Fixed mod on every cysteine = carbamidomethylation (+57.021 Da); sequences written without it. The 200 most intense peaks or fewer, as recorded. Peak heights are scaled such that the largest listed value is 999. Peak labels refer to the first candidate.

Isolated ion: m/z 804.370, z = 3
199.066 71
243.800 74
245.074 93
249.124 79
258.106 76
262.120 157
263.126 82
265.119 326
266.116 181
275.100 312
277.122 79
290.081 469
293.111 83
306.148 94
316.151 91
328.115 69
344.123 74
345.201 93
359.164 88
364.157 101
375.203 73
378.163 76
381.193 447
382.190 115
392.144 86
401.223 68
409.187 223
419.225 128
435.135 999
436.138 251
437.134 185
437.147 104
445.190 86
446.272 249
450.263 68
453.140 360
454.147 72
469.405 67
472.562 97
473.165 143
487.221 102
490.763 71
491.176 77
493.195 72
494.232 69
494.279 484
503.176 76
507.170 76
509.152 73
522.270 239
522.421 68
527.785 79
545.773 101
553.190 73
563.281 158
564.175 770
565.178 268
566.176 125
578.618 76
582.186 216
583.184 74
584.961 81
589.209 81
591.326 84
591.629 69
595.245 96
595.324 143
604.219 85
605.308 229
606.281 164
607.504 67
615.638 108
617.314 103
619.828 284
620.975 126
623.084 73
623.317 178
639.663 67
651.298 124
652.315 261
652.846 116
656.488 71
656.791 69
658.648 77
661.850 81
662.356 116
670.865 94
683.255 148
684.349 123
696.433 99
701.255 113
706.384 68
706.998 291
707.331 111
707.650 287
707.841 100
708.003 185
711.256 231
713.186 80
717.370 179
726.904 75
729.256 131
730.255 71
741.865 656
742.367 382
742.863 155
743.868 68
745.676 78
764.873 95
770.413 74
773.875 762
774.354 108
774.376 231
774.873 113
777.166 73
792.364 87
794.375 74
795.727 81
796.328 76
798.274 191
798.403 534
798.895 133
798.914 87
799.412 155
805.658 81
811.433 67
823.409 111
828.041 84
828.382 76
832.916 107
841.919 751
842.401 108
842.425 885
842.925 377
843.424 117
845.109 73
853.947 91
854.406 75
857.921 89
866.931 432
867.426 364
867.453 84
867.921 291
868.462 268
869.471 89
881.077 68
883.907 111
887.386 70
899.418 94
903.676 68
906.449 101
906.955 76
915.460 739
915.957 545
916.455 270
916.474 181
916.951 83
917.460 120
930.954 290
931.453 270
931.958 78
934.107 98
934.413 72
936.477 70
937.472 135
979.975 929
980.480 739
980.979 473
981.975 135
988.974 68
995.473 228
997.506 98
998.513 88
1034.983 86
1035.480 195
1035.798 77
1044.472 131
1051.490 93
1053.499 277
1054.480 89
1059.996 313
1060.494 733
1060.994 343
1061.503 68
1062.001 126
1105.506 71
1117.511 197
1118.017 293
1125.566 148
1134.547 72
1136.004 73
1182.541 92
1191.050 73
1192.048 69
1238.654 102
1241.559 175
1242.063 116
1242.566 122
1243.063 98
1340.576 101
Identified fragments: 446.272 = y4, 811.433 = y7 +DHI, 868.462 = y8 +G, 997.506 = y9 +E, 1125.566 = y10 +Q, 563.281 = y10^2, 1238.654 = y11 +L, 619.828 = y11^2, 684.349 = y12^2 +E, 741.865 = y13^2 +D, 798.403 = y14^2 +L, 841.919 = y15^2 +S, 915.460 = y16^2 +F, 979.975 = y17^2 +E, 1059.996 = y18^2 +C, 706.998 = y18^3, 293.111 = b2 +EY, 453.140 = b3 +C, 582.186 = b4 +E, 729.256 = b5 +F, 832.916 = y15-18^2, 906.449 = y16-18^2, 275.100 = b2-18, 435.135 = b3-18, 564.175 = b4-18, 798.274 = b6-18, 265.119 = a2, 701.255 = a5, 258.106 = QE internal, 290.081 = CE internal, 316.151 = SLD internal, 437.147 = CEF internal, 445.190 = SLDE internal, 436.138 = b3-18 iso1, 454.147 = b3 iso1, 565.178 = b4-18 iso1, 583.184 = b4 iso1, 707.331 = y18^3 iso1, 730.255 = b5 iso1, 742.367 = y13^2 iso1, 742.863 = y13^2 iso2, 842.425 = y15^2 iso1, 842.925 = y15^2 iso2, 843.424 = y15^2 iso3, 869.471 = y8 iso1, 906.955 = y16-18^2 iso1, 915.957 = y16^2 iso1, 916.455 = y16^2 iso2, 916.951 = y16^2 iso3, 980.480 = y17^2 iso1, 980.979 = y17^2 iso2, 998.513 = y9 iso1, 1060.494 = y18^2 iso1, 1060.994 = y18^2 iso2, 1061.503 = y18^2 iso3
Likeliest peptide: EYCEFSLDELQEGDHIGLTR
Est. probability: 0.99
Molecular formula: C103H155N27O38S | Intensity explained: 48% | Backbone bonds with an ion: 13 of 19 | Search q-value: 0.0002 | Organism: Homo sapiens

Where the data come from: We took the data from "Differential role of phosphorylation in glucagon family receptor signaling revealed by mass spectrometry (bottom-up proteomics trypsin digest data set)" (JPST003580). Species of origin: Homo sapiens. Sample details: strain: FreeStyle 293-F; material: cells; treatment: biotinylated GCGR antagonist; dose: 1 µM; time: 10 min. Proteins were digested with trypsin.